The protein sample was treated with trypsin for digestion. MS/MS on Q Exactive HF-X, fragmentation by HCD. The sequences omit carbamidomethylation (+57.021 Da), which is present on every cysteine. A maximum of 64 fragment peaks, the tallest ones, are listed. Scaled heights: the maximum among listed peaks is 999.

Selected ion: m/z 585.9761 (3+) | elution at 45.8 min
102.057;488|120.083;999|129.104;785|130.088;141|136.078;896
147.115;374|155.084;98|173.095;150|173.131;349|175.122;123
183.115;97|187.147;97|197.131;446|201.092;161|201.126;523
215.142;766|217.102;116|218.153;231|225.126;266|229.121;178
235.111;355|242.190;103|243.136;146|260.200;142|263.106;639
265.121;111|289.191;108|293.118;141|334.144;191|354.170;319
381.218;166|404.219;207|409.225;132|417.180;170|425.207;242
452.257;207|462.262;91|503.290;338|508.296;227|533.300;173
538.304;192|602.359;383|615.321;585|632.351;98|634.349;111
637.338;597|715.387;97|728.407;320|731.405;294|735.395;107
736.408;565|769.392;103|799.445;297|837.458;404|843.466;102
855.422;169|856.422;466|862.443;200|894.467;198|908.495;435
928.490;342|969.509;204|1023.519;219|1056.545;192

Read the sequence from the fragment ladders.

For precursor m/z 585.9761 and charge 3+: neutral mass 1754.906 Da.

y fragments, read from the C-terminus, starting with one water and one proton (19.018):
y1 147.115: +128.097 = K
y2 218.153: +71.038 = A
y3 289.191: +71.038 = A
y4 404.219: +115.028 = D
y5 503.290: +99.071 = V
y6 602.359: +99.069 = V
y7 731.405: +129.046 = E
y8 894.467: +163.062 = Y
y9 1023.519: +129.052 = E
Intact peptide (MH+) less the final y ion: 732.39 = a gap that this step does not resolve

b series, N-terminal end first, starting from the mass of a proton (1.007):
b? 632.351: +631.344 = a gap that this step does not resolve
b? 862.443: +230.092 = a gap consistent with E + T, or M + V

b 632.351 plus y 1023.519 differs from the neutral mass plus two protons by 101.05 = T

Sequence with mass gaps: [631.344 Da]TEYEVVDAAK.

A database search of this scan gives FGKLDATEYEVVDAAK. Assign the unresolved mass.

631.344 Da is FGKLDA, whose residues add up to 631.333.
Peptide mass: 1754.873 Da (calculated).

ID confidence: 99%
Ion assignments: 102.057 imm. E, 120.083 imm. F, 129.104 y(1)-H2O, 130.088 y(1)-NH3, 136.078 imm. Y, 147.115 y(1), 201.126 y(2)-NH3, 218.153 y(2), 289.191 y(3), 404.219 y(4), 503.290 y(5), 602.359 y(6), 615.321 b(6)-NH3, 632.351 b(6), 715.387 b(7)-H2O, 731.405 y(7), 862.443 b(8), 894.467 y(8), 1023.519 y(9)
Further peaks fit a co-eluting peptide: FDATVEVAYR, 2+, precursor 585.80. Ions: 175.122 y(1), 263.106 b(2), 334.144 b(3), 409.225 y(3), 508.296 y(4), 637.338 y(5), 736.408 y(6), 837.458 y(7), 908.495 y(8)